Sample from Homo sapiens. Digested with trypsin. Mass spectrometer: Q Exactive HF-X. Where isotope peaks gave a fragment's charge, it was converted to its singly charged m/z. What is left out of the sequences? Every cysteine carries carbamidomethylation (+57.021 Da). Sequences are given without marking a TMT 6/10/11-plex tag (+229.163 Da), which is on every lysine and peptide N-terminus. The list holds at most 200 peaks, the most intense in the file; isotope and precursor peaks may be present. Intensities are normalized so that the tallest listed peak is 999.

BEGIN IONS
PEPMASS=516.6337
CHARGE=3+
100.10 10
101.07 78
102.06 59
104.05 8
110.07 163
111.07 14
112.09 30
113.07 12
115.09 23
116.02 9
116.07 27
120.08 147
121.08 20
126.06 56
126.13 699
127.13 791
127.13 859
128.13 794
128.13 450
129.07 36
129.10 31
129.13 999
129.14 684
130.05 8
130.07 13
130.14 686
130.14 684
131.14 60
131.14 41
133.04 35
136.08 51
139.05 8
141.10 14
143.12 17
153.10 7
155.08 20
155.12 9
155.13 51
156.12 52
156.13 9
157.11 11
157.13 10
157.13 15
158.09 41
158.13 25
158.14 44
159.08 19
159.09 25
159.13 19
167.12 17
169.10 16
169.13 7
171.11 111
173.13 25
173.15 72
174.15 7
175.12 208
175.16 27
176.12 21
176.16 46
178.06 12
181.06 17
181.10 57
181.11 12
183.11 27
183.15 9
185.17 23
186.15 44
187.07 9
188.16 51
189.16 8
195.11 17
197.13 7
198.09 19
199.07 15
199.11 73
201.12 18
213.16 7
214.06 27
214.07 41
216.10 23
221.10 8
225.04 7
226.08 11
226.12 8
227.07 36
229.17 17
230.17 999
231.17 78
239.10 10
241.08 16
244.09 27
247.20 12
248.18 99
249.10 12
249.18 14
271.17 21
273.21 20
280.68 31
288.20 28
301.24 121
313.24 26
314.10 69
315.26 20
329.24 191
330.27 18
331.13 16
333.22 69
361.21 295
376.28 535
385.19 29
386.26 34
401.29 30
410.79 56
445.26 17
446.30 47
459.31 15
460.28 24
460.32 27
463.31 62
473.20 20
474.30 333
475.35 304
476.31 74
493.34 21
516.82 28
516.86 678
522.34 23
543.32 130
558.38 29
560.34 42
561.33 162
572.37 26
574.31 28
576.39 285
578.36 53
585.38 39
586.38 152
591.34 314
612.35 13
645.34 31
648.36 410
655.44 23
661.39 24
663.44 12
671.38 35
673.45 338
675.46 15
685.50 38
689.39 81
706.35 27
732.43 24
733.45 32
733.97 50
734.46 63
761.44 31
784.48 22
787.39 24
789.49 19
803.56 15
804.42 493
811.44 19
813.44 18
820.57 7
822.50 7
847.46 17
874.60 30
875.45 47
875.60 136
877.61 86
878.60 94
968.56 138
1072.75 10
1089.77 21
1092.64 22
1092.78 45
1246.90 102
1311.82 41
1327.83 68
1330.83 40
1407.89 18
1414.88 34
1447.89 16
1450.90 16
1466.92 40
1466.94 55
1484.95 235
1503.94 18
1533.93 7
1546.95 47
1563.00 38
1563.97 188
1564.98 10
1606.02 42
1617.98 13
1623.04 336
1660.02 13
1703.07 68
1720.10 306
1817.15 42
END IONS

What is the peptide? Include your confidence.
MLSQDAPTVK (confidence 0.99)

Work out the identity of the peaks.
| m/z | ion |
|---|---|
| 101.07 | imm Q |
| 104.05 | imm M |
| 126.13 | reporter |
| 127.13 | reporter |
| 127.13 | reporter |
| 128.13 | reporter |
| 128.13 | reporter |
| 129.13 | reporter |
| 129.14 | reporter |
| 130.14 | reporter |
| 130.14 | reporter |
| 131.14 | reporter |
| 131.14 | reporter |
| 230.17 | cleaved tag |
| 231.17 | cleaved tag 13C |
| 331.13 | internal SQD |
| 333.22 | a1+ |
| 361.21 | b1+ |
| 376.28 | y1+ |
| 446.30 | a2+ |
| 474.30 | b2+ |
| 475.35 | y2+ |
| 543.32 | b3-H2O+ |
| 558.38 | y3-H2O+ |
| 561.33 | b3+ |
| 576.39 | y3+ |
| 655.44 | y4-H2O+ |
| 661.39 | a4+ |
| 671.38 | b4-H2O+ |
| 673.45 | y4+ |
| 689.39 | b4+ |
| 787.39 | b5-NH3+ |
| 804.42 | b5+ |
| 847.46 | a6+ |
| 875.45 | b6+ |